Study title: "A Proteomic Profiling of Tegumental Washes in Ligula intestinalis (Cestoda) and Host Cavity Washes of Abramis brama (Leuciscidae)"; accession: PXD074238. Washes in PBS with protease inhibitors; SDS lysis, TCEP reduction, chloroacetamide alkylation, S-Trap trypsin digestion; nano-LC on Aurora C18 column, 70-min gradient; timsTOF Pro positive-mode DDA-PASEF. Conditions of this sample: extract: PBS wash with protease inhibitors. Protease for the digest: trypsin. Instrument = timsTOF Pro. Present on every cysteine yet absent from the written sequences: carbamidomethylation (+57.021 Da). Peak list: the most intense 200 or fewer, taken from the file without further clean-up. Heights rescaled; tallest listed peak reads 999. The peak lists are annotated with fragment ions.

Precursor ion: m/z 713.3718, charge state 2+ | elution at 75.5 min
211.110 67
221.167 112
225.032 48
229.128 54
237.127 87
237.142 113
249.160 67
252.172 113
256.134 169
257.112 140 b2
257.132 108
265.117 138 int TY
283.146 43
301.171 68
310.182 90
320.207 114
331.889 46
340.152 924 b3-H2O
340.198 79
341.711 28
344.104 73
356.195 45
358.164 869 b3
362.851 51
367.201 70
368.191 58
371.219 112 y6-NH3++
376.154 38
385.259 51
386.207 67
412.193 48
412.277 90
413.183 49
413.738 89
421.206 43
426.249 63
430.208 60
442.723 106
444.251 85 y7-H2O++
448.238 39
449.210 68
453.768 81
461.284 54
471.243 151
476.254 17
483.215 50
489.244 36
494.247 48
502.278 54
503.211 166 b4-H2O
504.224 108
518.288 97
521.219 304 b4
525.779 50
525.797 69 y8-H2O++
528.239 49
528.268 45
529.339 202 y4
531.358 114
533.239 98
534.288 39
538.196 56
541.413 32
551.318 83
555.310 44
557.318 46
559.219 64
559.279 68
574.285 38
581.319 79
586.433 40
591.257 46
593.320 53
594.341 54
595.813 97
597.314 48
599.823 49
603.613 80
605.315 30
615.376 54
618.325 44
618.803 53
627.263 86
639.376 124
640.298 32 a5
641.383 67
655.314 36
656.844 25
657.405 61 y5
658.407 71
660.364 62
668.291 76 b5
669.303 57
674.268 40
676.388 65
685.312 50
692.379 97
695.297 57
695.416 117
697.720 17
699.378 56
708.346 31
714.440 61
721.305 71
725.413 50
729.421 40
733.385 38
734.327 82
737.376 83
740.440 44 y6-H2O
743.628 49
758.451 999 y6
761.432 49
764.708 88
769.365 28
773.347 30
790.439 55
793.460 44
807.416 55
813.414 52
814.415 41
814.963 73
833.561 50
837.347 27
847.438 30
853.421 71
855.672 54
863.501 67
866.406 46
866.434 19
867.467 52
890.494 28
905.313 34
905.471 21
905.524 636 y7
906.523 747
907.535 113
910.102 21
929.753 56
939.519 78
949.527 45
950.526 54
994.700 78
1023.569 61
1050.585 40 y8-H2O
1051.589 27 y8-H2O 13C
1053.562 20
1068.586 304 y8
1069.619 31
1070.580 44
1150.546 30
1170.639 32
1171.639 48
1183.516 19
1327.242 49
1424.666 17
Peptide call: (+27.99)-DITYFTQQLLR
P(correct): 0.85
Other candidates: something else (0.15)
Mods: formylation on the N-terminus; Error: -0.7 ppm; Bonds covered: 6 of 10; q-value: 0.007; Observed mass: 1424.729 Da; Order not shown by the fragments: D1-I2, Q8-R11